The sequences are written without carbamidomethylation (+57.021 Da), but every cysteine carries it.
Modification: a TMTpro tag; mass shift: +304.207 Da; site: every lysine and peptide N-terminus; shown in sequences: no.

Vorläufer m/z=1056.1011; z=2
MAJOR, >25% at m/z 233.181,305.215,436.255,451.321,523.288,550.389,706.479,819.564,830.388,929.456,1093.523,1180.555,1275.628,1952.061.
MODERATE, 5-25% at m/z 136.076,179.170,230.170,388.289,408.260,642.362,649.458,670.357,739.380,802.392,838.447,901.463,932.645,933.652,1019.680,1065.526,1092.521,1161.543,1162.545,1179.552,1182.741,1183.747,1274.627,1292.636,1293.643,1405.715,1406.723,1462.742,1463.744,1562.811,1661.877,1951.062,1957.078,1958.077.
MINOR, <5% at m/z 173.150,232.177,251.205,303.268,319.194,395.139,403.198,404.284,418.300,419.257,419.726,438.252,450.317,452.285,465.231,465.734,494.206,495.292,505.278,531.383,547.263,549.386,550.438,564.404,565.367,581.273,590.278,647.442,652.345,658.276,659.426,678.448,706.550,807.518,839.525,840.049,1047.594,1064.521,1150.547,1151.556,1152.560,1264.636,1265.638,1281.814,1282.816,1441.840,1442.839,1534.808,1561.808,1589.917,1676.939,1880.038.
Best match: MSFCVYSILGVVK (confident, 99%)
Modified residues: only the fixed ones; Molecular formula: C85[13C]14H161N17[15N]4O24S2; Calculated monoisotopic mass: 2110.1816 Da; Error: +2.9 ppm; Share of listed intensity explained: 66%; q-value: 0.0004; Organism: Homo sapiens; Measured neutral mass: 2110.188 Da; Stretches of unproven order: none
Matched peaks:
* 451.321 = y1
* 550.389 = y2
* 649.458 = y3
* 706.479 = y4
* 819.564 = y5
* 932.645 = y6
* 1019.680 = y7
* 1182.741 = y8
* 1281.814 = y9
* 1441.840 = y10
* 436.255 = b1
* 523.288 = b2
* 670.357 = b3
* 830.388 = b4
* 929.456 = b5
* 1092.521 = b6
* 1179.552 = b7
* 1292.636 = b8
* 1405.715 = b9
* 1462.742 = b10
* 1561.808 = b11
* 505.278 = b2-H2O
* 652.345 = b3-H2O
* 1161.543 = b7-H2O
* 1274.627 = b8-H2O
* 408.260 = a1
* 495.292 = a2
* 642.362 = a3
* 802.392 = a4
* 901.463 = a5
* 1064.521 = a6
* 1151.556 = a7
* 1264.636 = a8
* 1047.594 = precursor-NH3(2+)
* 395.139 = internal SFC
* 494.206 = internal SFCV
* 136.076 = imm(Y)
* 305.215 = cleaved tag
* 933.652 = y6+i
* 1093.523 = b6+i
* 1152.560 = a7+i
* 1162.545 = b7-H2O+i
* 1180.555 = b7+i

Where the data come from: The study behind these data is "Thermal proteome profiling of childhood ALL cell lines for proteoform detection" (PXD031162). Sample species: Homo sapiens. Sample details: material: cells; health: childhood B cell precursor acute lymphoblastic leukemia; extract: soluble protein after heat treatment; fraction: 56. Peptides were produced with trypsin as the protease. Fragment spectra were generated by HCD and measured on Q Exactive HF.